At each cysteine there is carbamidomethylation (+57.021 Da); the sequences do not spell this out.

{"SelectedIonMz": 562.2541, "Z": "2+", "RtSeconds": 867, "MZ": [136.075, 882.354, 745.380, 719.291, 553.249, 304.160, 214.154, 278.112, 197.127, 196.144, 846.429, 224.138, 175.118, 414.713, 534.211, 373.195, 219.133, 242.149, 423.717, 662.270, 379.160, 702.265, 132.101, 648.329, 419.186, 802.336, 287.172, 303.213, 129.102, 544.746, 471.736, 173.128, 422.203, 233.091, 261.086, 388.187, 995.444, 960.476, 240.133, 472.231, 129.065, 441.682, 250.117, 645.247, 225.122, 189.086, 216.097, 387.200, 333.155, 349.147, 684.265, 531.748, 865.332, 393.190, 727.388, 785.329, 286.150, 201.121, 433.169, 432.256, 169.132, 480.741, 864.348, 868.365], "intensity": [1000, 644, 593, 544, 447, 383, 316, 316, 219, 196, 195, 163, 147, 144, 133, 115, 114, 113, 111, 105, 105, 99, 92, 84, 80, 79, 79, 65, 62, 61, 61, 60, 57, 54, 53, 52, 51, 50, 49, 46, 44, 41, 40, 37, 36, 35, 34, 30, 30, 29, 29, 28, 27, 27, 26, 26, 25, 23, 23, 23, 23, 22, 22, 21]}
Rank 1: QLYGQDDER
Assignment confidence: 99%
Calculated mass: 1122.4942 Da
Bond coverage: 8 of 8
Species: Caenorhabditis elegans
Neutral mass: 1122.494 Da
Residues the ladder does not order: none
Fragment assignments:
  175.12 y1
  304.16 y2
  419.19 y3
  534.21 y4
  662.27 y5
  719.29 y6
  882.35 y7
  441.68 y7(2+)
  995.44 y8
  242.15 b2
  286.15 y2-H2O
  645.25 y5-NH3
  702.27 y6-NH3
  864.35 y7-H2O
  865.33 y7-NH3
  433.17 y7-NH3(2+)
  224.14 b2-H2O
  225.12 b2-NH3
  387.20 b3-H2O
  388.19 b3-NH3
  802.34 b7-H2O
  214.15 a2
  553.25 p-H2O(2+)
  349.15 internal YGQ
  136.08 immonium Y

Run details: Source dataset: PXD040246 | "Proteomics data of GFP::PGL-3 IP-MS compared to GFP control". Derived from Caenorhabditis elegans. Sample details: material: embryos; treatment: heat stress (26 °C); extract: GFP-Trap immunoprecipitation. Peptides were generated by digestion with trypsin. The instrument in this experiment was Orbitrap Exploris 480; ions were fragmented by HCD.